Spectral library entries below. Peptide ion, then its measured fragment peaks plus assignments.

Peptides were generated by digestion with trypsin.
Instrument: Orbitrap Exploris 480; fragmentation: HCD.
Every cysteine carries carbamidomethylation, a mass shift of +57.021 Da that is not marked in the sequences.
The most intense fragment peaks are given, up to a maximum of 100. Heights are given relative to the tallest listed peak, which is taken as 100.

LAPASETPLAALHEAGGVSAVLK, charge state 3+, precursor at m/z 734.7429
(110.071) 33 [immonium H]
(120.081) 11
(129.102) 22 [y(1)-H2O]
(130.086) 15 [y(1)-NH3]
(136.076) 8
(141.102) 92 [int AP-CO]
(147.113) 34 [y(1)]
(157.133) 41 [a(2)]
(159.076) 5 [int AS]
(169.097) 86 [int AP]
(173.129) 4
(183.149) 5 [int PL-CO]
(185.128) 25 [b(2)]
(187.144) 6
(201.123) 5
(211.144) 6 [int PL]
(215.139) 4
(217.082) 8 [int SE]
(238.119) 7 [int PAS-H2O]
(240.134) 5 [int APA]
(242.186) 5 [y(2)-H2O]
(256.129) 26 [int PAS]
(260.197) 46 [y(2)]
(282.181) 15 [b(3)]
(318.130) 11 [int SET]
(339.166) 4
(353.218) 14 [b(4)]
(357.177) 6
(359.265) 11 [y(3)]
(367.161) 14
(371.156) 7
(384.201) 6
(385.171) 23 [int PASE]
(389.164) 5 [int ASET]
(430.302) 7 [y(4)]
(458.225) 5
(466.302) 8 [int PLAAL]
(468.208) 24
(486.219) 26 [int PASET]
(517.333) 12 [y(5)]
(534.296) 30 [y(11)++]
(544.790) 9
(578.809) 6
(581.291) 5
(590.837) 5 [y(12)++]
(599.300) 5
(600.304) 6
(603.361) 6 [int PLAALH]
(609.310) 10
(611.332) 4
(626.359) 6 [y(13)++]
(652.330) 5 [b(7)-H2O]
(661.873) 12 [y(14)++]
(667.365) 22
(670.340) 10 [b(7)]
(673.367) 52 [y(21)+++]
(673.426) 4 [y(7)]
(674.360) 23
(696.351) 5
(701.851) 8
(718.416) 5 [y(15)++]
(730.445) 27 [y(8)]
(732.399) 6
(737.374) 6
(749.384) 4 [b(8)-H2O]
(751.385) 7
(758.436) 4 [y(16)-NH3++]
(766.942) 100 [y(16)++]
(785.895) 10
(794.900) 8
(801.482) 40 [y(9)]
(808.382) 6
(817.466) 37 [y(17)++]
(821.415) 11
(830.418) 7
(838.427) 12
(872.981) 5 [y(18)-H2O++]
(881.987) 14 [y(18)++]
(892.420) 8
(916.500) 9 [y(19)-H2O++]
(916.997) 13 [y(19)-NH3++]
(921.480) 7
(925.503) 78 [y(19)++]
(930.524) 44 [y(10)]
(933.504) 5 [b(10)-H2O]
(951.517) 10 [b(10)]
(952.519) 14
(961.023) 49 [y(20)++]
(992.515) 4
(1009.549) 15 [y(21)++]
(1016.553) 5
(1049.529) 6
(1067.583) 53 [y(11)]
(1120.562) 6
(1174.621) 7
(1180.669) 21 [y(12)]
(1251.706) 20 [y(13)]
(1273.692) 9
(1322.742) 12 [y(14)]
(1532.879) 17 [y(16)]
How sure: near certain, 99%

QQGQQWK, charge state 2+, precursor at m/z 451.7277
(110.071) 21
(128.082) 14
(129.066) 70
(129.102) 37 [y(1)-H2O]
(130.065) 8
(130.086) 44 [y(1)-NH3]
(146.092) 19
(147.113) 72 [y(1)]
(159.092) 63 [immonium W]
(167.082) 3
(169.061) 4
(170.060) 7
(175.119) 3
(186.087) 22 [int QG]
(195.077) 19
(203.114) 4
(211.119) 13
(212.103) 29
(214.083) 4
(222.088) 3
(223.072) 15
(223.156) 26
(239.114) 19 [b(2)-H2O]
(240.098) 66 [b(2)-NH3]
(251.151) 26
(252.098) 3
(257.125) 8 [b(2)]
(269.141) 3
(270.125) 4
(270.161) 2
(279.109) 3
(280.094) 7
(287.150) 6
(288.171) 13
(296.136) 8 [b(3)-H2O]
(297.119) 43 [b(3)-NH3]
(298.155) 6
(306.643) 3
(314.146) 38 [b(3)]
(315.181) 3 [y(2)-H2O]
(316.166) 10 [y(2)-NH3]
(333.167) 2
(333.192) 67 [y(2)]
(338.645) 5
(346.224) 11
(347.158) 7
(355.672) 3
(364.235) 5
(378.693) 6
(380.156) 3
(396.200) 2
(397.184) 3
(407.167) 5
(408.151) 22
(417.184) 4
(417.674) 6
(424.194) 25 [b(4)-H2O]
(425.174) 16 [b(4)-NH3]
(425.697) 5
(426.184) 5
(433.256) 10
(434.209) 20
(438.176) 2
(441.220) 11
(442.200) 5 [b(4)]
(442.722) 92 [prec-H2O++]
(444.223) 41 [y(3)-NH3]
(455.205) 3
(461.250) 19 [y(3)]
(472.230) 3
(483.198) 3
(500.224) 7 [int GQQW]
(519.185) 4
(524.257) 11
(535.226) 9
(536.214) 5
(552.252) 59 [b(5)-H2O]
(555.258) 6
(571.299) 4 [y(4)-H2O]
(572.282) 14 [y(4)-NH3]
(589.308) 5 [y(4)]
(594.268) 2
(611.300) 5
(612.280) 4
(629.304) 24 [y(5)-NH3]
(646.259) 2
(646.331) 100 [y(5)]
(660.240) 7
(681.332) 2
(693.310) 3
(710.336) 13
(721.308) 3
(723.309) 10
(738.333) 9 [b(6)-H2O]
(739.327) 5
(740.336) 13
(755.358) 3
(756.365) 4
(757.363) 16 [y(6)-NH3]
(774.387) 6 [y(6)]
How sure: near certain, 99%

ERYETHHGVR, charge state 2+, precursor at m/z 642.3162
(110.071) 20 [immonium H]
(113.071) 4
(115.087) 8
(129.102) 5
(136.076) 5 [immonium Y]
(137.678) 4
(158.092) 4 [y(1)-NH3]
(175.119) 37 [y(1)]
(183.953) 4
(220.083) 4
(234.301) 4
(251.114) 6
(269.125) 22 [b(2)-NH3]
(286.151) 13 [b(2)]
(287.669) 4
(331.208) 15 [y(3)]
(333.708) 5
(390.201) 4
(417.390) 4
(451.241) 6 [y(4)-NH3]
(455.760) 4
(468.268) 13 [y(4)]
(469.279) 6
(496.721) 7 [b(8)-H2O++]
(499.747) 5 [y(8)++]
(500.240) 5
(505.726) 16 [b(8)++]
(508.269) 4
(521.883) 5
(541.261) 13
(550.261) 7 [int RYET]
(555.261) 9 [b(9)++]
(560.137) 5
(566.700) 6
(569.288) 4 [y(9)-NH3++]
(569.787) 5 [y(9)-NH3++ isotope]
(577.794) 57 [y(9)++]
(578.248) 7
(603.291) 8
(605.327) 10 [y(5)]
(611.304) 7
(612.298) 16
(620.304) 15
(624.799) 26
(633.310) 73 [prec-H2O++]
(633.807) 100 [prec-NH3++]
(706.373) 22 [y(6)]
(718.323) 4
(788.368) 7 [a(6)]
(798.348) 4 [b(6)-H2O]
(816.361) 23 [b(6)]
(835.419) 11 [y(7)]
(856.562) 5
(953.425) 7 [b(7)]
(998.481) 24 [y(8)]
(1081.521) 11 [a(9)]
(1109.513) 13 [b(9)]
(1127.533) 7
How sure: near certain, 99%

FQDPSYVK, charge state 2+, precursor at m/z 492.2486
(110.071) 22
(112.087) 2
(120.081) 49 [immonium F]
(123.011) 3
(129.066) 3
(129.102) 14 [y(1)-H2O]
(130.086) 6 [y(1)-NH3]
(131.070) 3
(136.076) 16 [immonium Y]
(143.118) 2
(145.061) 2
(147.113) 9 [y(1)]
(156.077) 3
(158.092) 3
(165.102) 11
(167.081) 3
(169.097) 2
(171.113) 3
(171.149) 2
(175.119) 24
(185.092) 2
(185.165) 3
(187.107) 2
(192.102) 3
(195.076) 7
(195.088) 2
(197.128) 3
(201.123) 2
(213.087) 9
(215.103) 2
(215.139) 4
(226.119) 2
(231.098) 28
(234.638) 2
(237.124) 17
(240.135) 3
(241.082) 15
(244.093) 2
(246.182) 3 [y(2)]
(247.108) 5
(258.145) 2
(259.093) 28
(259.108) 2 [b(2)-NH3]
(265.119) 5
(271.084) 2
(276.135) 3 [b(2)]
(278.154) 4
(282.108) 2
(295.152) 2
(297.658) 2
(303.140) 3
(306.665) 7
(312.178) 5
(326.171) 4
(348.155) 3
(352.173) 3
(354.166) 5
(354.201) 2
(363.207) 6
(369.199) 26
(409.243) 3 [y(3)]
(410.214) 2
(411.187) 2
(418.722) 2
(428.261) 14
(440.224) 2
(445.172) 2
(447.224) 2
(457.252) 9
(465.228) 2
(468.268) 15
(473.247) 2
(474.239) 3
(480.209) 3
(483.242) 4 [prec-H2O++]
(496.277) 2 [y(4)]
(541.273) 9
(552.289) 2
(555.300) 20
(593.329) 18 [y(5)]
(594.317) 7
(595.293) 5
(601.402) 3
(604.320) 4
(605.270) 7
(612.271) 2
(612.320) 100
(630.322) 2
(654.357) 3
(701.336) 2
(707.394) 2
(708.358) 7 [y(6)]
(718.362) 13
(725.405) 43
(737.375) 2
(819.390) 5 [y(7)-NH3]
(836.421) 2 [y(7)]
(852.393) 2
(854.448) 3
(951.464) 2
How sure: very likely, 90%

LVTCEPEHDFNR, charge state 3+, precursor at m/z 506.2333
(110.071) 33 [immonium H]
(119.081) 21
(120.081) 21 [immonium F]
(129.066) 4
(129.102) 58
(130.086) 14
(133.043) 5 [immonium C(cam)]
(136.076) 32
(143.118) 4
(145.097) 5
(147.113) 33
(156.077) 6
(158.092) 4 [y(1)-NH3]
(161.092) 5
(169.133) 7
(171.076) 13
(173.128) 6
(175.119) 29 [y(1)]
(180.102) 30
(185.165) 92 [a(2)]
(186.124) 5
(196.144) 9
(197.129) 16
(199.071) 5
(199.108) 4
(199.181) 6
(201.124) 4
(204.134) 16
(207.113) 10
(213.160) 43 [b(2)]
(214.154) 8
(215.139) 5
(219.080) 4
(224.140) 4
(227.049) 6
(227.103) 5
(233.129) 4
(234.091) 6
(235.107) 5
(261.126) 15
(262.086) 32
(276.171) 14
(290.081) 7
(294.181) 95
(300.119) 14
(303.203) 11
(331.209) 10
(334.107) 5
(344.662) 13 [y(5)++]
(360.192) 6
(391.128) 9 [int TCE]
(393.250) 9
(416.714) 5
(417.215) 6
(436.230) 19 [y(3)]
(441.255) 4
(444.292) 8
(447.190) 8
(449.189) 5
(457.709) 36 [y(7)++]
(473.257) 6
(473.759) 7
(487.767) 6
(496.279) 25
(496.774) 34
(513.225) 20 [y(8)-H2O++]
(544.211) 5
(546.256) 4
(549.242) 4
(551.257) 19 [y(4)]
(563.318) 34
(581.352) 10
(582.354) 14
(602.245) 10 [y(9)++]
(643.765) 4 [y(10)-H2O++]
(652.769) 24 [y(10)++]
(657.761) 5
(658.387) 8
(663.323) 6
(678.348) 4
(688.316) 24 [y(5)]
(693.294) 5 [y(11)-H2O++]
(697.382) 8
(749.382) 14
(757.457) 5
(767.416) 8
(768.419) 24
(770.328) 6
(776.415) 4
(778.385) 4
(786.411) 9
(817.357) 9 [y(6)]
(821.452) 5
(832.420) 6
(896.415) 9
(897.412) 10
(914.411) 100 [y(7)]
(1025.444) 5 [y(8)-H2O]
(1043.454) 21 [y(8)]
(1203.484) 5 [y(9)]
How sure: near certain, 99%